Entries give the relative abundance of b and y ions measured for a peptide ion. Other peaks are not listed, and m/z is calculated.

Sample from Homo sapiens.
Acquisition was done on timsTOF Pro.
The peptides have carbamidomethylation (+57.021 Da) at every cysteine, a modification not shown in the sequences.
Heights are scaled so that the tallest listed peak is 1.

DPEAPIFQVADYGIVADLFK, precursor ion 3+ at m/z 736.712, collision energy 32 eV
342.1296:0.85 = b3
413.1667:0.41 = b4
510.2195:0.34 = b5
522.2922:0.69 = y4
593.3293:0.41 = y5
623.3035:1.00 = b6
692.3978:0.50 = y6
770.3719:0.42 = b7
805.4818:0.34 = y7
862.5033:0.78 = y8
898.4305:0.51 = b8
898.4851:0.45 = y16++
997.4989:0.19 = b9
1025.5667:0.25 = y9
1068.5360:0.26 = b10
1140.5935:0.48 = y10
1183.5630:0.37 = b11
1211.6306:0.28 = y11
1403.6478:0.33 = b13

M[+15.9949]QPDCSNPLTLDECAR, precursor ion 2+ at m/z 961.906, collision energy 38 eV
276.1013:1.00 = b2
650.2562:0.88 = y5
763.3403:0.77 = y6
849.2866:0.08 = b7
864.3880:0.40 = y7

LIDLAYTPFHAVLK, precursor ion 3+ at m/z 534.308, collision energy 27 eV
227.1754:0.38 = b2
260.1969:0.44 = y2
342.2024:0.98 = b3
406.2449:1.00 = y7++
430.3024:0.64 = y4
455.2864:0.37 = b4
567.3613:0.63 = y5
573.8190:0.90 = y10++
621.8295:0.81 = b11++
630.3610:0.67 = y11++
687.8745:0.74 = y12++
689.3868:0.74 = b6
714.4297:0.53 = y6
744.4165:0.47 = y13++
811.4825:0.42 = y7
912.5302:0.40 = y8
1075.5935:0.74 = y9
1146.6306:0.30 = y10

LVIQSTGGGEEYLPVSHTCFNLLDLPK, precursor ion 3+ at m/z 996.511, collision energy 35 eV
244.1656:0.69 = y2
326.2438:0.46 = b3
454.3024:1.00 = b4
472.2766:0.30 = y4
642.3821:0.40 = b6
699.4036:0.74 = b7
820.9269:0.32 = y14++
877.4689:0.30 = y15++
1071.5317:0.19 = b11
1088.5226:0.40 = b20++
1145.0647:0.42 = y20++
1173.5753:0.45 = y21++
1267.6152:0.90 = y23++
1347.6791:0.26 = b13
1388.1865:0.05 = y25++

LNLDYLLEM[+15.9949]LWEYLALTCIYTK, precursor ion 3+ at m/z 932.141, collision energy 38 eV
623.3311:0.78 = y10++
898.4703:0.42 = y7
969.5074:1.00 = y8
974.5193:0.78 = b8
1082.5914:0.69 = y9
1121.5547:0.26 = b9
1234.6388:0.85 = b10

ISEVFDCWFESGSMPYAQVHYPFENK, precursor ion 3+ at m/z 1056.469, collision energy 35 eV
330.1660:0.84 = b3
576.3028:0.53 = b5
581.2880:1.00 = y9++
634.3195:0.44 = y5
746.8646:0.65 = y12++
851.3604:0.47 = b7
884.4116:0.81 = y15++
927.9276:0.58 = y16++
934.4418:0.43 = y7
1184.5081:0.07 = b9
1313.5507:0.46 = b10

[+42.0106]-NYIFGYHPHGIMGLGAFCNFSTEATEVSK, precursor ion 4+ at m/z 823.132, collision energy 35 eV
433.2082:0.18 = b3
580.2766:0.69 = b4
824.3696:0.74 = y15++
909.4224:0.79 = y17++
974.9426:0.76 = y18++
1031.4846:0.45 = y19++
1170.0299:0.71 = b20++
1171.5320:1.00 = b9

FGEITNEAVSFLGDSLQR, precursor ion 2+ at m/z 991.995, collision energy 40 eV
334.1397:0.74 = b3
675.3420:1.00 = y6
788.4261:0.46 = y7
791.3570:0.32 = b7
862.3941:0.77 = b8
961.4625:0.65 = b9
1022.5266:0.18 = y9
1192.6321:0.16 = y11

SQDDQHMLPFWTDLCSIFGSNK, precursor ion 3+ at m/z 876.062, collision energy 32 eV
405.2092:0.63 = y4
552.2776:0.63 = y5
665.3617:0.35 = y6
693.3008:0.52 = b11++
743.8246:0.67 = b12++
752.3937:0.70 = y7
892.9374:1.00 = y15++
955.3938:0.57 = b8
1037.9535:0.42 = b17++
1241.5830:0.29 = y11

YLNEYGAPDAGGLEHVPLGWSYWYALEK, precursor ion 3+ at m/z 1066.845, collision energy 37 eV
277.1547:0.82 = b2
391.1976:0.90 = b3
520.2402:0.62 = b4
623.3399:0.66 = y5
683.3035:0.39 = b5
740.3250:0.24 = b6
811.3621:0.52 = b7
843.8915:0.90 = b16++
948.9600:1.00 = b18++
1194.5865:0.27 = y21++
1195.5580:0.50 = b22++
1230.1051:0.89 = y22++
1405.6479:0.34 = b25++

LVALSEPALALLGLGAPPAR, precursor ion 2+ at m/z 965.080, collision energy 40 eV
440.2616:0.92 = y4
568.3202:1.00 = y6
613.3555:0.87 = b6
681.4042:1.00 = y7
965.5666:0.94 = b10
1316.8049:0.35 = y14

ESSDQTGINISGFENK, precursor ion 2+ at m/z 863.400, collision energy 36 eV
547.1995:0.22 = b5
594.2882:1.00 = y5
681.3203:0.79 = y6
818.3527:0.63 = b8
908.4472:0.73 = y8
1045.4796:0.30 = b10
1078.5527:0.37 = y10

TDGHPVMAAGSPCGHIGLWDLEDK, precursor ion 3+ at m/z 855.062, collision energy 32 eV
411.1623:0.17 = b4
504.2664:0.72 = y4
512.7295:0.88 = b11++
738.3113:0.83 = b15++
805.3727:0.38 = y6
880.3982:1.00 = b9
975.4782:0.72 = y8
978.9507:0.96 = y18++
1024.4517:0.36 = b11
1077.0114:0.85 = y20++